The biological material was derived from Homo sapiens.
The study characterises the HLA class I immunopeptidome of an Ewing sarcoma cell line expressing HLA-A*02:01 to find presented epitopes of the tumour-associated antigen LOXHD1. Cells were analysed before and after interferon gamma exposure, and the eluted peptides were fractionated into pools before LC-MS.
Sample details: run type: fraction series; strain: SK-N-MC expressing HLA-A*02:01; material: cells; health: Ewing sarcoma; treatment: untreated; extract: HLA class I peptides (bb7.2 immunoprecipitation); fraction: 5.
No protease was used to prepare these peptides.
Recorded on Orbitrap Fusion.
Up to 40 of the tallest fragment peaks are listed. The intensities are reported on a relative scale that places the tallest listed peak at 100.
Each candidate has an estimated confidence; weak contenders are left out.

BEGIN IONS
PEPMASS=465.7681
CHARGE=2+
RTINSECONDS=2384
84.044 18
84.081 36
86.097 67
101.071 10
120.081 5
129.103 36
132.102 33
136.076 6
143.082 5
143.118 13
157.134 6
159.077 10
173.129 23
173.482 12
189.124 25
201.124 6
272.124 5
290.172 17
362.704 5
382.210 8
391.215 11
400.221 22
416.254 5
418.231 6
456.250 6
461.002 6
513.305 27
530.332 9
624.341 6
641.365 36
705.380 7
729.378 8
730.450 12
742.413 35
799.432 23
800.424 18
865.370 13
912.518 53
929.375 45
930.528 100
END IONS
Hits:
  KAAELQTGL [99%]
Modified residues: none
Theoretical neutral mass: 929.5182 Da
Explained intensity: 64%
Cleavages seen: 5 of 8
Protein: Centrosomal protein of 57 kDa (CEP57, Q86XR8)
Position in protein: 230-238
Observed mass: 929.522 Da
Order taken from the database: K1-E4
Matched peaks:
ion	m/z
y1+	132.102
y2+	189.124
y3+	290.172
y4+	418.231
b4+	400.221
b5+	513.305
b6+	641.365
b7+	742.413
b8+	799.432
b4-H2O+	382.210
b6-NH3+	624.341
b7-H2O++	362.704
b8-H2O++	391.215
p+	930.528
internal AA	143.082
internal TG	159.077
internal AAE	272.124
immonium E-H2O	84.044
immonium K-NH3	84.081
immonium L/I	86.097
immonium Q	101.071